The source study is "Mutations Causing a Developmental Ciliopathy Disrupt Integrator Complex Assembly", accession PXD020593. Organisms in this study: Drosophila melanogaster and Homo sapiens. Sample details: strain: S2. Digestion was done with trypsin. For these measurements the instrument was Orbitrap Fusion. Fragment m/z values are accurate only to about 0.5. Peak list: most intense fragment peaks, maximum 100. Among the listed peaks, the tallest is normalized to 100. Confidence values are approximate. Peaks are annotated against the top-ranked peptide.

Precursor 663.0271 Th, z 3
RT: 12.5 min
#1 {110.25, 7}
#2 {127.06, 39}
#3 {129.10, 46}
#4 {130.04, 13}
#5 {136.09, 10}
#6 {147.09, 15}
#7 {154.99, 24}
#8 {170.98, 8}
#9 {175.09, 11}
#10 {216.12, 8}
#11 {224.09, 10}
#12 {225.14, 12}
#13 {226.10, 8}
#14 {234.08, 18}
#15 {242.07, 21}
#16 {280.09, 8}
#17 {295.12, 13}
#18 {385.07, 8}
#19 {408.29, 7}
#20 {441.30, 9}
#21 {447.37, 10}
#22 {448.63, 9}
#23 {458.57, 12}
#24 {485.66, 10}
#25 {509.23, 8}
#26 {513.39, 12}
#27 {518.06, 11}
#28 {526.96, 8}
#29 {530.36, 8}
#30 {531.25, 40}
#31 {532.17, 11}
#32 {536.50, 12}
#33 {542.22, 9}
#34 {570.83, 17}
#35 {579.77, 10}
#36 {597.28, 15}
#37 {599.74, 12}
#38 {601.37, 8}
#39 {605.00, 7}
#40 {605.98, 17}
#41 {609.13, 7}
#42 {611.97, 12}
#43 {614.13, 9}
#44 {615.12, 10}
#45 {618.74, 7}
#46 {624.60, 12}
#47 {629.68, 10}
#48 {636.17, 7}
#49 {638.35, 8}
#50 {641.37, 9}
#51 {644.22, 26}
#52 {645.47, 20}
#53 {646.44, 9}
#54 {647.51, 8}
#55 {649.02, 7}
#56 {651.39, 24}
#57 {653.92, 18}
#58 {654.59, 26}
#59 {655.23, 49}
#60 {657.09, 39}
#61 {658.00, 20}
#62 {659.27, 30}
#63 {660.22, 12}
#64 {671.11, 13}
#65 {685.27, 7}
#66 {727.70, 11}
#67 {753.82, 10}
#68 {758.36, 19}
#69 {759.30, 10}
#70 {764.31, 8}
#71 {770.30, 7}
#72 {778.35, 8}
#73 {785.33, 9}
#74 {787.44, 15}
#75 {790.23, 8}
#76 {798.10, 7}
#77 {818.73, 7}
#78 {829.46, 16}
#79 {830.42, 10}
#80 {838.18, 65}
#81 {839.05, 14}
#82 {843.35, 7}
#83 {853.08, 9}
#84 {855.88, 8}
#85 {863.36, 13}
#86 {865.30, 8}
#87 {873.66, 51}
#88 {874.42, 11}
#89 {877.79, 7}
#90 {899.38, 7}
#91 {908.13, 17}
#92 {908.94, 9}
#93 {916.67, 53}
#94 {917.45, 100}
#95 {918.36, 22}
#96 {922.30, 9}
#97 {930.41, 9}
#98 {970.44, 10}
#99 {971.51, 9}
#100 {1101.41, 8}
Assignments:
m/z 147.09: y_1
m/z 234.08: y_2
m/z 531.25: y_5
m/z 758.36: y_7
m/z 829.46: y_8
m/z 509.23: y_10^2+
m/z 787.44: y_15^2+
m/z 838.18: y_16^2+
m/z 873.66: y_17^2+
m/z 917.45: y_18^2+
m/z 154.99: b_2
m/z 242.07: b_3
m/z 970.44: b_10
m/z 485.66: b_10^2+
m/z 536.50: b_11^2+
m/z 579.77: b_12^2+
m/z 129.10: y_1-18
m/z 216.12: y_2-18
m/z 641.37: y_6-18
m/z 899.38: y_9-17
m/z 601.37: y_12-18^2+
m/z 778.35: y_15-18^2+
m/z 224.09: b_3-18
m/z 295.12: b_4-18
m/z 570.83: b_12-18^2+
m/z 127.06: a_2
m/z 659.27: y_6 or y_13^2+
m/z 657.09: prec-18^3+
m/z 532.17: y_5 iso1
m/z 759.30: y_7 iso1
m/z 830.42: y_8 iso1
Top candidate: GPSATTRPAMTSAVKPTVSK (secure, 99%)
PTMs: none; Chemical formula: C84H147N25O28S; Cleavages seen: 11 of 19